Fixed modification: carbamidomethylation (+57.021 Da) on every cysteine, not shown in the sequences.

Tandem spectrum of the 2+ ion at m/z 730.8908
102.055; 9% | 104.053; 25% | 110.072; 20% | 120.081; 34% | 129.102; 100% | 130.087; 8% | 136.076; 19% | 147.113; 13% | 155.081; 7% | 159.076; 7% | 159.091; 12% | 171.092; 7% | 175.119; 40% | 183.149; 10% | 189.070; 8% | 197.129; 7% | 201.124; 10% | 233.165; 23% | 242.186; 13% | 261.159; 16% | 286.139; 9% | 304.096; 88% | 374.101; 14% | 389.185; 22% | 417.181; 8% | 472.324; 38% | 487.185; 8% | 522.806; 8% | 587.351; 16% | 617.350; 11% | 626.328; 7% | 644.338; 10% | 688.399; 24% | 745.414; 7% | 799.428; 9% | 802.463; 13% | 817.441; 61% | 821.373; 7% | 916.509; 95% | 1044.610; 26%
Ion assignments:
y1 +R	175.119
y4 +ALL	472.324
y5 +D	587.351
y6 +T	688.399
y7 +E	817.441
y8 +V	916.509
y9 +K	1044.610
y9^2+	522.806
b2 +MG	189.070
b3 +D	304.096
b4 +L	417.181
b6 +KV	644.338
y7-H2O	799.428
b6-H2O	626.328
a4	389.185
internal LK	242.186
internal GDL	286.139
imm(E)	102.055
imm(M)	104.053
Rank 1: MGDLKVETDALLR (99%)
Modified residues: none | Theoretical neutral mass: 1459.7705 Da | Precursor mass error: -2.3 ppm | Share of listed intensity explained: 59% | Source protein: Cell wall biogenesis protein phosphatase Ssd1 (gul-1, Q1K842) | Position in protein: 695-707 | Neutral mass: 1459.767 Da | Residues the ladder does not order: M1-G2, A10-L12

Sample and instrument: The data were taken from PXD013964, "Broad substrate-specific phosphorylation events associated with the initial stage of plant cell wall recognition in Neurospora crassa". Organism of origin: Neurospora crassa. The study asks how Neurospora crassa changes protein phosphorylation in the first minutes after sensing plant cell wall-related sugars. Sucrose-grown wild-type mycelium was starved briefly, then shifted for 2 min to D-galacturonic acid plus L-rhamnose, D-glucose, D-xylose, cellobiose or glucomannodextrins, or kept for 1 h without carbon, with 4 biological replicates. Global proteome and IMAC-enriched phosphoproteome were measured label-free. The sample: strain: FGSC 2489; genotype: wild type; medium: Vogel's salts, pre-grown on 2% sucrose; treatment: glucomannodextrins; dose: 2 mM; time: 2 minute. Protein digestion was performed with trypsin. Run on Q Exactive.